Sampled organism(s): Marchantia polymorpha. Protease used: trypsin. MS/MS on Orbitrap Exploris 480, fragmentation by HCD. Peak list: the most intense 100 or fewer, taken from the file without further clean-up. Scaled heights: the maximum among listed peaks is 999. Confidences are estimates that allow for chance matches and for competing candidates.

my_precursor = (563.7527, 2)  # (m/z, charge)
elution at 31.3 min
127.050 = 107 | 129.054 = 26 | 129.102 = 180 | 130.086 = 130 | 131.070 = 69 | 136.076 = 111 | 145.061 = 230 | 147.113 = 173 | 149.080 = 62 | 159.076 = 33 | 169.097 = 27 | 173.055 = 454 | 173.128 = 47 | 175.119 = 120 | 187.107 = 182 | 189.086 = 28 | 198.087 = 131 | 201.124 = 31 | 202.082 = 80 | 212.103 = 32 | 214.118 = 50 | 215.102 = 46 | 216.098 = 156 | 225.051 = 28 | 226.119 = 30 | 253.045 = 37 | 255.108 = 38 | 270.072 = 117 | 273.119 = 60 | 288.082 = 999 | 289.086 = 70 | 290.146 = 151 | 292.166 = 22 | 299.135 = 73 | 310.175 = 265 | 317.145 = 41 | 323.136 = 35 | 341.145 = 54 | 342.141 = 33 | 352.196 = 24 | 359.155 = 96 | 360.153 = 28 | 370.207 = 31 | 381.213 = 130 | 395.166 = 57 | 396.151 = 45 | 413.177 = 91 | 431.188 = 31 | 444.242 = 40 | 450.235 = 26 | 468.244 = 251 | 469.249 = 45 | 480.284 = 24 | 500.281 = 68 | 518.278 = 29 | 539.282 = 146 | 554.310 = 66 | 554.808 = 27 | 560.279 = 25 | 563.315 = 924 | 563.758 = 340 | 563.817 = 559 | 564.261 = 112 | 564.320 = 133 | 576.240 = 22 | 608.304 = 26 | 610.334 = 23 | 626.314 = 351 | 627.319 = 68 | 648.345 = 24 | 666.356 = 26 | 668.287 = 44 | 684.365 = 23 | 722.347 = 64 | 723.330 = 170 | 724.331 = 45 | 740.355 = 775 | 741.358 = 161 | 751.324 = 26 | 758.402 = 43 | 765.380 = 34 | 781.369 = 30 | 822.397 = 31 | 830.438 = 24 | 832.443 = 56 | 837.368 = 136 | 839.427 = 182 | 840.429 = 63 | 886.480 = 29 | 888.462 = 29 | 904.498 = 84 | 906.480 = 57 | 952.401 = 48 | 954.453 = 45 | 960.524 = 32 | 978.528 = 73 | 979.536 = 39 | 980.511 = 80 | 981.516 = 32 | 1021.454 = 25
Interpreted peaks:
| m/z | ion |
|---|---|
| 129.102 | y1-H2O |
| 130.086 | y1-NH3 |
| 136.076 | immonium Y |
| 145.061 | a2 |
| 147.113 | y1 |
| 159.076 | internal SA |
| 173.055 | b2 |
| 187.107 | internal DV-CO |
| 202.082 | internal NS |
| 214.118 | internal VN |
| 215.102 | internal DV |
| 255.108 | internal NSA-H2O |
| 270.072 | b3-H2O |
| 273.119 | internal NSA |
| 288.082 | b3 |
| 289.086 | b3 isotope |
| 292.166 | y2-H2O |
| 310.175 | y2 |
| 317.145 | internal SASA |
| 360.153 | internal NSAS |
| 381.213 | y3 |
| 450.235 | y4-H2O |
| 468.244 | y4 |
| 469.249 | y4 isotope |
| 539.282 | y5 |
| 608.304 | y6-H2O |
| 626.314 | y6 |
| 627.319 | y6 isotope |
| 722.347 | y7-H2O |
| 723.330 | y7-NH3 |
| 724.331 | y7-NH3 isotope |
| 740.355 | y7 |
| 741.358 | y7 isotope |
| 822.397 | y8-NH3 |
| 839.427 | y8 |
| 840.429 | y8 isotope |
| 954.453 | y9 |
Match: DGDVNSASAYK
Reliability: 99%
Share of listed intensity explained: 54%; Bonds covered: 9 of 10; Observed mass: 1125.491 Da